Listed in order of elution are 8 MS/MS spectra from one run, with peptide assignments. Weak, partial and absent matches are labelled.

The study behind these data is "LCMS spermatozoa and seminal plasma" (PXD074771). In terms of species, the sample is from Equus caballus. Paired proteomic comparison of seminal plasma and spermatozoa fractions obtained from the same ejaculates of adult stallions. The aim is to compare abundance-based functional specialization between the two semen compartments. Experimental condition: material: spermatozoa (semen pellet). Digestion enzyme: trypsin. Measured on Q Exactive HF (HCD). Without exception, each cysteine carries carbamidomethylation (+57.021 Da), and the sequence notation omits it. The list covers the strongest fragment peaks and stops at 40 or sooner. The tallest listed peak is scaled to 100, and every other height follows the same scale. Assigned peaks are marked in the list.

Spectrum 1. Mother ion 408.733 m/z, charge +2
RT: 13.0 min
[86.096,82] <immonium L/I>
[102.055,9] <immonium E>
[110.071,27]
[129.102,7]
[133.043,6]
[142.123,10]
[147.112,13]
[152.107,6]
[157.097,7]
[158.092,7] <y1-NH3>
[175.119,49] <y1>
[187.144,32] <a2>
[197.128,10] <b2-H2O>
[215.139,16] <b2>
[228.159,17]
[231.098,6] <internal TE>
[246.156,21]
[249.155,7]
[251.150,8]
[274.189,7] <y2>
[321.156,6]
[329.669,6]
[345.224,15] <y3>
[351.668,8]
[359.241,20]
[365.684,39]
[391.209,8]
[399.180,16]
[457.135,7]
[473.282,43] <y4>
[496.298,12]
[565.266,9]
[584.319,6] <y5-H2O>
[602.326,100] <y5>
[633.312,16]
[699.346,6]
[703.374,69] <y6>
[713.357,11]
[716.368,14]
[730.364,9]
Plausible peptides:
- LTEQAVR: high, 98%
Formula: C34H61N11O12

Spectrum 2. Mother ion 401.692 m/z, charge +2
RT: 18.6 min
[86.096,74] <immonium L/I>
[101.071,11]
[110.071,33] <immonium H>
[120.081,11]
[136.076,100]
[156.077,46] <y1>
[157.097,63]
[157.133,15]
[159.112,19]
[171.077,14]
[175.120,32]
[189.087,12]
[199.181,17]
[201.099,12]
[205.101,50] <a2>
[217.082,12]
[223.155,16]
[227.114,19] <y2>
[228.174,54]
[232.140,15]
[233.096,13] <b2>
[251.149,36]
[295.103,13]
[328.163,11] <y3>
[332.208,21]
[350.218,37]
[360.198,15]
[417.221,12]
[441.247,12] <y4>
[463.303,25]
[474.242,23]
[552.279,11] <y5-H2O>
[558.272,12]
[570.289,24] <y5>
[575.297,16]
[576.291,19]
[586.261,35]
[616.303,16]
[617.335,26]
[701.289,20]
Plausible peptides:
- TMELTAH: high, 99%
Formula: C33H55N9O12S
Probable co-eluting peptide: HLVIYTNQGR/3 at m/z 400.89, with y1 175.120; y2 232.140; b2 251.149; b3 350.218; y3 360.198; b4 463.303; y4 474.242

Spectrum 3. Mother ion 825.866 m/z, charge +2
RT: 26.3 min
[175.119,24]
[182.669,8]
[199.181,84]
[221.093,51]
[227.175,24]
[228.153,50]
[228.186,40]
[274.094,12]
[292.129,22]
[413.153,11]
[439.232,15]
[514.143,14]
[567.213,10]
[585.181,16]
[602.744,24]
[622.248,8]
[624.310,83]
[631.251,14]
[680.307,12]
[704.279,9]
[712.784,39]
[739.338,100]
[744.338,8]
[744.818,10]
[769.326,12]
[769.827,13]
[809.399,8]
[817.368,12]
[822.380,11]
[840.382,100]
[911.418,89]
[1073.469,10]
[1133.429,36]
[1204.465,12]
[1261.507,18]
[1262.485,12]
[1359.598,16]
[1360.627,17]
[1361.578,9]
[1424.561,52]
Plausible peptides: unassigned

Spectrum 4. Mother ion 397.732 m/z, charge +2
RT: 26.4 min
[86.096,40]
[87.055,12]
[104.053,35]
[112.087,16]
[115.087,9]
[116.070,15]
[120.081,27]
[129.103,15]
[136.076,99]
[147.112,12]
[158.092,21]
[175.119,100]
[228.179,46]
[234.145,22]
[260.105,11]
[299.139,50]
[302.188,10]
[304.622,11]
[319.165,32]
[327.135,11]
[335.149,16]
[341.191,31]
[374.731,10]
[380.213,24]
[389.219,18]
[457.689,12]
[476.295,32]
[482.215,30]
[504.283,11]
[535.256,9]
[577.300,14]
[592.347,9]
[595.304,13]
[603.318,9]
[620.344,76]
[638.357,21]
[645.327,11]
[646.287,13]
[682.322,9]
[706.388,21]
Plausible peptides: no reliable match

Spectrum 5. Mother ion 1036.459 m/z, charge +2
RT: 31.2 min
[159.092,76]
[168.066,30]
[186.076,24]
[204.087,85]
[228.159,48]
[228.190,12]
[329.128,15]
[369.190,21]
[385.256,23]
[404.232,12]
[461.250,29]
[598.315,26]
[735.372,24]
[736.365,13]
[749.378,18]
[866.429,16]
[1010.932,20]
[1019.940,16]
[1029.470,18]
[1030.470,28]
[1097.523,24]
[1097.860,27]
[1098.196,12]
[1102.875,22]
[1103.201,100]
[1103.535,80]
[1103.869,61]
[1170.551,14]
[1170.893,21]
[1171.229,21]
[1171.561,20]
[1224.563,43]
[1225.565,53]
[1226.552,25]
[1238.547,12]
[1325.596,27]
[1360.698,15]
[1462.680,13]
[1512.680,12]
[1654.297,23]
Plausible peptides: not identified

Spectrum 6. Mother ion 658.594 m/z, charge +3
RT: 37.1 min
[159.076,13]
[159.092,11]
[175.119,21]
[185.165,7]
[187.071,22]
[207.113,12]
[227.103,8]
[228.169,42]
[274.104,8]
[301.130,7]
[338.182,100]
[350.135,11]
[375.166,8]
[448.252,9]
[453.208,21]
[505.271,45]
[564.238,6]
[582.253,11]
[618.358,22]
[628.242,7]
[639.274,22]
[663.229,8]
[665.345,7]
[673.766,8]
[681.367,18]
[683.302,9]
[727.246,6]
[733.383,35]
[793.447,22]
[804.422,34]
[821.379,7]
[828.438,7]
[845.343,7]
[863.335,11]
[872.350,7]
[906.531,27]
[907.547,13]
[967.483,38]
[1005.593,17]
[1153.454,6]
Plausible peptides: unidentified

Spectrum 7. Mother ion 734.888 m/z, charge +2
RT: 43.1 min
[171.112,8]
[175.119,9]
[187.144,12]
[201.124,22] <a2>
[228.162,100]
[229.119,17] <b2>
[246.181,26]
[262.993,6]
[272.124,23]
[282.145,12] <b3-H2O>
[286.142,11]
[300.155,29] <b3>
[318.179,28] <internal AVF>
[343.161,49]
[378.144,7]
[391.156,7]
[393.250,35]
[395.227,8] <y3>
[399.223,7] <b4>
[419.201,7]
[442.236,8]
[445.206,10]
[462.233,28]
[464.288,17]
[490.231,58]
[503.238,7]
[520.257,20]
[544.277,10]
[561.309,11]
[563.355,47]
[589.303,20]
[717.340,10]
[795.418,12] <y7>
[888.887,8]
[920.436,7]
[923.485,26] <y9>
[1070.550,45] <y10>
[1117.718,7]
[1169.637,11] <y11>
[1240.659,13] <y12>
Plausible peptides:
- EVAVFGAASELFTK: fairly high, 90%
Formula: C68H105N15O21

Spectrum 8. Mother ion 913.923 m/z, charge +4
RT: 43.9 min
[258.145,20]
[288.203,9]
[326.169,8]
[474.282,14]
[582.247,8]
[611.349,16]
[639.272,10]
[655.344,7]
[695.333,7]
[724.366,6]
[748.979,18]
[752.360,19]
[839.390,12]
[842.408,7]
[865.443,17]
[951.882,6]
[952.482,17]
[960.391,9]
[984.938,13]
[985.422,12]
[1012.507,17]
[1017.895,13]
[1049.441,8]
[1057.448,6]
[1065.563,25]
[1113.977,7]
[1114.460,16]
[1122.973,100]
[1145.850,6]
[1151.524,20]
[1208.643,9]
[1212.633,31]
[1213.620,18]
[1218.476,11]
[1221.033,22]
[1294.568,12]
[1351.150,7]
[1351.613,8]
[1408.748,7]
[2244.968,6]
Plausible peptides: unknown